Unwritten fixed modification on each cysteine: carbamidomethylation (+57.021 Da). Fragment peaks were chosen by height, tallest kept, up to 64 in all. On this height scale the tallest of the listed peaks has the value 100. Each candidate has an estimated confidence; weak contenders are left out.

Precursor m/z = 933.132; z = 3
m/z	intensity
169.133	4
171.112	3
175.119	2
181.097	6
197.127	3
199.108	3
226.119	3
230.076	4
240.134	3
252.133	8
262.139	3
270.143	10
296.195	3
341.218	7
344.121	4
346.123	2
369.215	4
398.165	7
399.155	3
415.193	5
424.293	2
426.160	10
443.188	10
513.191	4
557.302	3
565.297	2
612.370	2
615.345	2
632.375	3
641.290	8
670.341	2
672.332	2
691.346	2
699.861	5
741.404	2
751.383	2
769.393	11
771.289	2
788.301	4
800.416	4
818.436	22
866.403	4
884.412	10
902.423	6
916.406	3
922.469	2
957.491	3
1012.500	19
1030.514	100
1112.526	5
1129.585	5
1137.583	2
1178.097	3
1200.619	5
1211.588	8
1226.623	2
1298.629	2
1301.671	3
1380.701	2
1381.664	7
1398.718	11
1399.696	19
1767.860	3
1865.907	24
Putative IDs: {"GGDNVSEEKPVVSTPTAVPDGENKKDK": "very strong"}
Modifications: none
Intensity explained: 72%
Backbone bonds with an ion: 16 of 26
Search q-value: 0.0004
Protein match: Thioredoxin-related transmembrane protein 2 (Tmx2, G3HRH4)
What each peak is:
262.139 y2
632.375 y5
818.436 y7
1030.514 y9
1129.585 y10
565.297 y10 2+
1200.619 y11
1301.671 y12
1398.718 y13
699.861 y13 2+
1178.097 y22 2+
230.076 b3
344.121 b4
443.188 b5
788.301 b8
916.406 b9
1112.526 b11
1211.588 b12
1298.629 b13
1767.860 b18
615.345 y5-NH3
800.416 y7-H2O
1012.500 y9-H2O
1380.701 y13-H2O
426.160 b5-NH3
513.191 b6-NH3
771.289 b8-NH3
641.290 b13-NH3 2+
1381.664 b14-H2O
415.193 a5
169.133 internal PV-CO
171.112 internal AV
181.097 internal TP-H2O
197.127 internal PV
199.108 internal TP
252.133 internal PTA-H2O
270.143 internal PTA
296.195 internal PVV
346.123 internal SEE
369.215 internal PTAV
424.293 internal KPVV

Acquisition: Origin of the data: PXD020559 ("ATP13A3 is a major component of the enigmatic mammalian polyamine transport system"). Origin (species): Cricetulus griseus. The study asks why mutant Chinese hamster ovary cells (CHO-MG) take up less polyamine and resist the polyamine synthesis inhibitor MGBG. Label-free membrane proteomics compared four biological replicates each of wild-type CHO and CHO-MG cells, alongside genome sequencing and knockdown or complementation of ATP13A3. Conditions of this sample: strain: CHO cells; material: cells; extract: membrane fraction. The peptides result from digestion with trypsin. The mass spectrometer was Q Exactive HF. Where isotope peaks gave a fragment's charge, it was converted to its singly charged m/z.